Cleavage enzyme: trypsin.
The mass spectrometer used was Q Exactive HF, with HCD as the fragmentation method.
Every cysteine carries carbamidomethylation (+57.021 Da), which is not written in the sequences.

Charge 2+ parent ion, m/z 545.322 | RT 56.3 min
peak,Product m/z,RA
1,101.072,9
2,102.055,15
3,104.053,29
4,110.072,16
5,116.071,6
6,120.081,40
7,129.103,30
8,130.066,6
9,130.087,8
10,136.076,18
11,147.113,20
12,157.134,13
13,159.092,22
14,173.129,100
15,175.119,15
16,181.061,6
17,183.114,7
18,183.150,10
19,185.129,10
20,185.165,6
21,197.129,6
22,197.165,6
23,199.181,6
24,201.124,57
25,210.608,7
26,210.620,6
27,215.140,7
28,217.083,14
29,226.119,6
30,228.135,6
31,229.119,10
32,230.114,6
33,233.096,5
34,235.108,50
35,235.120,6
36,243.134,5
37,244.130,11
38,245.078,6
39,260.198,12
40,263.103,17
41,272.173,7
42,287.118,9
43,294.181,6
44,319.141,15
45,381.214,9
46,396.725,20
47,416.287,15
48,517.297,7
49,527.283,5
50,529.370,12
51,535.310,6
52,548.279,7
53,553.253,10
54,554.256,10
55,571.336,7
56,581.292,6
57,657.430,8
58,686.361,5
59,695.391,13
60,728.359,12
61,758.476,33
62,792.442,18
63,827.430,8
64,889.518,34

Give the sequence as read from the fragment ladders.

Precursor m/z 545.322 at 2+ works out to 1088.629 Da neutral mass.

From the C-terminus, the y series, with water plus one proton (19.018) as its origin:
y1 147.113: +128.095 = K
y2 260.198: +113.085 = L/I
y(n) 416.287: +156.089 = a gap (could be R, or G + V, in either order)
y(n) 529.370: +113.083 = L/I
y(n) 657.430: +128.060 = Q
y(n) 758.476: +101.046 = T
y(n) 889.518: +131.042 = M
From the last y ion to the intact peptide (MH+): 200.12 = a gap (could be L/I + S, or T + V, in either order)

Putting the steps together: [200.12]MTQL[156.089]LK. This is not a full sequence. L is written for L/I.

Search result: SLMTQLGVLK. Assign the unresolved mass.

- SL: calculated 200.116, observed 200.12
- GV: calculated 156.090, observed 156.089
Whole peptide: calculated 1088.626 Da, measured 1088.629.

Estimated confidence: 99%
What each peak is:
147.113  y1
260.198  y2
416.287  y4
529.370  y5
657.430  y6
758.476  y7
889.518  y8
201.124  b2
129.103  y1-H2O
130.087  y1-NH3
183.114  b2-H2O
173.129  a2
101.072  imm. Q
104.053  imm. M